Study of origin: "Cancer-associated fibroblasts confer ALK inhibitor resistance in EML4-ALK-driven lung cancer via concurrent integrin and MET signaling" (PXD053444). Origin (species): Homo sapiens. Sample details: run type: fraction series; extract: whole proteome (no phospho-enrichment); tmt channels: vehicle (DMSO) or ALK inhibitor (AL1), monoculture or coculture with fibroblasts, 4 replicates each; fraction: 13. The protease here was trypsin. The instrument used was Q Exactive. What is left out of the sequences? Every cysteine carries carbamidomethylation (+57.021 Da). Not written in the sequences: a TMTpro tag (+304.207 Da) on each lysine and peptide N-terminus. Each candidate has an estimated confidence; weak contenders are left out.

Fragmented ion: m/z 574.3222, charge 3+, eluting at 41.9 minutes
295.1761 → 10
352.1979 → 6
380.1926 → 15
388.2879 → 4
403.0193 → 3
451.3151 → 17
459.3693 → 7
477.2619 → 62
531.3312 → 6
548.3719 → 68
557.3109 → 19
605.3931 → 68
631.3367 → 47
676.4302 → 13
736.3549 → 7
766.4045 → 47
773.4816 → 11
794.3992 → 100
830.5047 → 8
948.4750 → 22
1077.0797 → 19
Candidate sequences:
* GDPGYPGPAGPK (prob. 0.99)
Calculated monoisotopic mass: 1719.9441 Da
Intensity explained: 85%
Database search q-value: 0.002
Interpreted peaks: 380.1926 int. PGPAG; 451.3151 y1+; 477.2619 b2+; 548.3719 y2+; 605.3931 y3+; 631.3367 b4+; 676.4302 y4+; 766.4045 a5+; 773.4816 y5+; 794.3992 b5+; 830.5047 y6+; 948.4750 b7+